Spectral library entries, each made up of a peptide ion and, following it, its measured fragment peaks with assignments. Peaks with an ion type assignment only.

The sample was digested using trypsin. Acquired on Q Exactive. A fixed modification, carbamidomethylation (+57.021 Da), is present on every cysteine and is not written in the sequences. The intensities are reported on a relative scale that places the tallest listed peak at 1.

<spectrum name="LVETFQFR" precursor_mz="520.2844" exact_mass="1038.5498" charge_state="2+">
<mass>101.071 112.087 120.081 175.119 185.166 201.124 203.102 213.088 213.160 221.128 229.119 231.098 249.125 276.135 290.648 305.162 322.189 330.166 342.199 377.182 433.221 450.247 580.285 597.315 698.364 809.398 827.407 926.477</mass>
<relInt>0.061 0.032 0.357 0.173 0.796 0.053 0.043 0.047 0.167 0.041 0.039 0.026 0.016 0.097 0.012 0.085 0.092 0.013 0.010 0.043 0.061 0.095 0.014 0.125 0.366 0.189 1.000 0.177</relInt>
<label>"imm(Q)" "imm(R-NH3)" "imm(F)" "y1" "a2" "int. VE-CO" "int. ET-CO" "int. ET-H2O" "b2" "int. TF-CO" "int. VE" "int. ET" "int. TF" "int. FQ" "y4-NH3++" "y2-NH3" "y2" "int. VET" "b3" "int. TFQ" "y3-NH3" "y3" "y4-NH3" "y4" "y5" "y6-H2O" "y6" "y7"</label>
</spectrum>
Est. probability: 99%

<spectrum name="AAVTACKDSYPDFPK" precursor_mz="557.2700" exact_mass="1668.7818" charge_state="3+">
<mass>101.108 115.087 120.082 130.087 133.044 136.076 143.082 147.113 226.156 242.151 244.166 254.150 272.160 302.162 325.186 333.122 343.198 360.156 391.235 404.159 475.197 506.261 585.308 603.316 766.380 853.404 950.432 968.434 1096.527 1256.561 1327.604</mass>
<relInt>0.030 0.660 0.177 0.119 0.360 0.418 0.338 0.295 0.235 0.047 1.000 0.091 0.040 0.074 0.039 0.017 0.041 0.149 0.351 0.043 0.029 0.030 0.021 0.683 0.048 0.134 0.034 0.334 0.080 0.139 0.064</relInt>
<label>"imm(K)" "a2" "imm(F)" "y1-NH3" "imm(C(cam))" "imm(Y)" "b2" "y1" "y2-H2O" "b3" "y2" "int. AVT-H2O" "int. AVT" "y5++" "b4-H2O" "int. TAC" "b4" "int. PDF" "y3" "int. CKD" "int. ACKD" "y4" "y5-H2O" "y5" "y6" "y7" "y8-H2O" "y8" "y9" "y10" "y11"</label>
</spectrum>
Est. probability: 99%

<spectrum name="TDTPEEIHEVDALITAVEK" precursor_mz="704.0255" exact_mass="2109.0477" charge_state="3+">
<mass>102.056 110.072 129.103 130.087 147.113 189.088 199.072 217.082 258.146 276.155 318.131 375.225 446.263 547.308 660.395 662.850 923.400 959.525 1187.650 1324.705</mass>
<relInt>0.263 0.245 0.336 0.146 0.180 0.443 0.046 1.000 0.280 0.177 0.051 0.071 0.075 0.183 0.123 0.039 0.057 0.063 0.164 0.052</relInt>
<label>"imm(E)" "imm(H)" "y1-H2O" "y1-NH3" "y1" "a2" "b2-H2O" "b2" "y2-H2O" "y2" "b3" "y3" "y4" "y5" "y6" "y12++" "b8" "y9" "y11" "y12"</label>
</spectrum>
Est. probability: 99%

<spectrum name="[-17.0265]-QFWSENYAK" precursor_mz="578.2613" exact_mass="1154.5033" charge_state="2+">
<mass>101.071 102.055 120.081 129.103 130.087 136.077 147.113 159.092 189.088 199.072 200.140 201.122 217.082 218.151 226.082 231.114 244.093 250.119 259.109 278.114 313.113 331.126 349.150 381.214 427.173 445.187 494.190 495.254 606.284 624.293 711.336</mass>
<relInt>0.033 0.012 0.361 0.205 0.097 0.163 0.153 1.000 0.027 0.039 0.016 0.013 0.072 0.114 0.013 0.128 0.020 0.031 0.013 0.019 0.013 0.085 0.011 0.060 0.013 0.047 0.022 0.063 0.018 0.020 0.137</relInt>
<label>"imm(Q)" "imm(E)" "imm(F)" "y1-H2O" "y1-NH3" "imm(Y)" "y1" "imm(W)" "int. SE-CO" "int. SE-H2O" "y2-H2O" "y2-NH3" "int. SE" "y2" "int. EN-H2O" "a2" "int. EN" "int. NY-CO" "b2" "int. NY" "int. SEN-H2O" "int. SEN" "int. NYA" "y3" "b3-H2O" "b3" "int. SENY" "y4" "y5-H2O" "y5" "y6"</label>
</spectrum>
Est. probability: 99%